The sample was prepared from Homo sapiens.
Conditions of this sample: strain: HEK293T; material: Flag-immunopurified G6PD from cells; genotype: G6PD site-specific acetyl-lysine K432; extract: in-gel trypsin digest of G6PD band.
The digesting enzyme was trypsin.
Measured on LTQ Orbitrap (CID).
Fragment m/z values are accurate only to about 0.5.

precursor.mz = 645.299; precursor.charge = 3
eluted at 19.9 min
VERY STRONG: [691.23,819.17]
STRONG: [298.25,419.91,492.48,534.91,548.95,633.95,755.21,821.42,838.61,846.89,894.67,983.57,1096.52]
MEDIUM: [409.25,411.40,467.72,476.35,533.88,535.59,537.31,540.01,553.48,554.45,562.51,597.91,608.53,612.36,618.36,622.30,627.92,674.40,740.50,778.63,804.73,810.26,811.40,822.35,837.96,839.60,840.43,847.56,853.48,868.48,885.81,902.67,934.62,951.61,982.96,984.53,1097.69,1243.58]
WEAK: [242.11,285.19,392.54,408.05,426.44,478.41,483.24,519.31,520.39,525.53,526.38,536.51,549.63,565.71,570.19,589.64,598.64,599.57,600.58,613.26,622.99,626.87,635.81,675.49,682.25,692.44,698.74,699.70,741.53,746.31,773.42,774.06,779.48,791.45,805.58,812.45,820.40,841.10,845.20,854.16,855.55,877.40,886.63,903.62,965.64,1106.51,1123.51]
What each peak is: {"y2 +C[Trioxidation]K": 298.25, "y5 +HQQ": 691.23, "y6 +F": 838.61, "y6(2+)": 419.91, "y7 +I": 951.61, "y7(2+)": 476.35, "y8(2+) +D": 533.88, "y9 +G": 1123.51, "y9(2+)": 562.51, "y10(2+) +A": 597.91, "y13(2+) +HDV": 773.42, "y14(2+) +F": 846.89, "b2 +LQ": 242.11, "b4 +FH": 526.38, "b6 +DV": 740.50, "b7 +A": 811.40, "b8 +G": 868.48, "b9 +D": 983.57, "b9(2+)": 492.48, "b10 +I": 1096.52, "b10(2+)": 548.95, "b11 +F": 1243.58, "b11(2+)": 622.30, "b13(2+) +HQ": 755.21, "b14(2+) +Q": 819.17, "b15(2+) +C[Trioxidation]": 894.67, "y5-NH3": 674.40, "y6-NH3": 821.42, "y9-H2O(2+)": 553.48, "y14-H2O(2+)": 837.96, "b15-H2O(2+) or b15-NH3(2+)": 885.81, "y5-NH3+i": 675.49, "b6+i": 741.53, "b7+i": 812.45, "y6-NH3+i": 822.35, "y6+i": 839.60, "b9+i": 984.53, "b10+i": 1097.69}
Rank 1: LQFHDVAGDIFHQQC[Trioxidation]K [highly likely]
Modified residues: trioxidation on C15 | Monoisotopic mass: 1932.8788 Da | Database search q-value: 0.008 | From protein: Glucose-6-phosphate 1-dehydrogenase (G6PD, P11413) | Neutral mass: 1932.875 Da | Order not shown by the fragments: L1-Q2, D5-V6, H12-Q13